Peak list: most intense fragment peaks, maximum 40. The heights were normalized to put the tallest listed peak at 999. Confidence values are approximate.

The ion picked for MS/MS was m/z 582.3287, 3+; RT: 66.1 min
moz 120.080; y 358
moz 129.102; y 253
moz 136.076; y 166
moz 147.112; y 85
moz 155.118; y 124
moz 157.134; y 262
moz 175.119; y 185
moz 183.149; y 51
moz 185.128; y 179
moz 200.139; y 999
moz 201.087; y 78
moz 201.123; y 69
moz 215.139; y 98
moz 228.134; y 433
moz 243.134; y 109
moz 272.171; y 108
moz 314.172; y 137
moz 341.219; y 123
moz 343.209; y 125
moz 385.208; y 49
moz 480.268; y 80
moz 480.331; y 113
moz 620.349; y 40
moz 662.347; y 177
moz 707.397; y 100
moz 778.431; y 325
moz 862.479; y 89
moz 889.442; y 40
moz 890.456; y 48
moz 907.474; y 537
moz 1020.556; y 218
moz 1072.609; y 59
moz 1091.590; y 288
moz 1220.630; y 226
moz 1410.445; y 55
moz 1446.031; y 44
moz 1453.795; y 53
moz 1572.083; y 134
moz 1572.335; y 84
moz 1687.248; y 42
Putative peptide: (+57.02)-GLLAIEAIEANLHAPR (70%); or something else (30%)
Identified fragments:
200.14 → a2+
907.47 → y8+
228.13 → b2+
778.43 → y7+
1091.59 → y10+
157.13 → int. LA-CO
1220.63 → y11+
1020.56 → y9+
175.12 → y1+
185.13 → int. LA
314.17 → int. AIE
343.21 → y3+
341.22 → b3+
243.13 → int. IE
272.17 → y2+
707.40 → y6+
215.14 → int. IE-CO
480.27 → y4+
201.09 → int. EA
385.21 → int. AIEA
890.46 → y8-NH3+

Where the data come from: Source species: Schistosoma mansoni. Conditions of this sample: material: esophageal fragment; time: adult, 45 days after mouse infection. The proteins were cleaved with trypsin.